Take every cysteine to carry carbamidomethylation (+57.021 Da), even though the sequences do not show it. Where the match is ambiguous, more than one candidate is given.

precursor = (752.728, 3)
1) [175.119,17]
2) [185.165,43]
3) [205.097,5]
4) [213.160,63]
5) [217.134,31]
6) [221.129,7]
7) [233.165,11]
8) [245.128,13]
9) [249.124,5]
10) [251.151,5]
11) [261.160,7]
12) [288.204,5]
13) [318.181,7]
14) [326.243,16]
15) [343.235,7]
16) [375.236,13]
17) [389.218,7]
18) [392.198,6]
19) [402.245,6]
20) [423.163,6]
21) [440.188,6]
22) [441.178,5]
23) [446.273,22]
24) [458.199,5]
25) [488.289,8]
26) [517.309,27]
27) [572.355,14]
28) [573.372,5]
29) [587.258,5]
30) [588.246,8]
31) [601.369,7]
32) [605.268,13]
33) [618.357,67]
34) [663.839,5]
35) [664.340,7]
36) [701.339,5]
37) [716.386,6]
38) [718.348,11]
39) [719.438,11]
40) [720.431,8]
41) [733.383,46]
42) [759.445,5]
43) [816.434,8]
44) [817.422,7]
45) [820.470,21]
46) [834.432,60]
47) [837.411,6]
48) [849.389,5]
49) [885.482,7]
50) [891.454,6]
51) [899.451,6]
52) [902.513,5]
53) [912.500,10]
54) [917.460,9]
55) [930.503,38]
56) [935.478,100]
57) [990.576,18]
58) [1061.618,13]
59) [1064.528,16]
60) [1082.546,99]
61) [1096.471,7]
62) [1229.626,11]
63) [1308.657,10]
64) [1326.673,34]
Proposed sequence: LVIFGAGTGNPFFTTDTAASLR (prob. 0.70); else IVIFGAGTGNPFFTTDTAASLR (prob. 0.25)
Measured neutral mass: 2255.162 Da
Fragment ions (best match): y9 at 935.48; y10 at 1082.55; y6 at 618.36; b2 at 213.16; y8 at 834.43; y7 at 733.38; a2 at 185.17; b10 at 930.50; y12 at 1326.67; internal PF-CO at 217.13; y5 at 517.31; y4 at 446.27; y1 at 175.12; b3 at 326.24; y10-H2O at 1064.53; internal PF at 245.13; y3 at 375.24; internal IF-CO at 233.17; y11 at 1229.63; b10-H2O at 912.50; y12-H2O at 1308.66; y9-H2O at 917.46; b6 at 601.37; internal IF at 261.16; internal FT-CO at 221.13; internal IFG at 318.18; internal IFGA at 389.22; y12^2 iso1 at 664.34; internal PFF at 392.20; a6 at 573.37; internal FG at 205.10; a10 at 902.51; y12^2 at 663.84; b8 at 759.45; internal FT at 249.12; y2 at 288.20

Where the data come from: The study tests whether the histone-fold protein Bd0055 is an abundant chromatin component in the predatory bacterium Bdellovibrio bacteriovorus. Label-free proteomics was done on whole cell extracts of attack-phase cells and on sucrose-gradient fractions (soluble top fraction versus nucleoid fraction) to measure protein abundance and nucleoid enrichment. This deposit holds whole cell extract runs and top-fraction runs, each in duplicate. The sample: organism: Bdellovibrio bacteriovorus; material: cells; extract: whole cell extract; method: Q Exactive, HCD, 120 min gradient. The digestion used trypsin. Precursor fragmentation: HCD.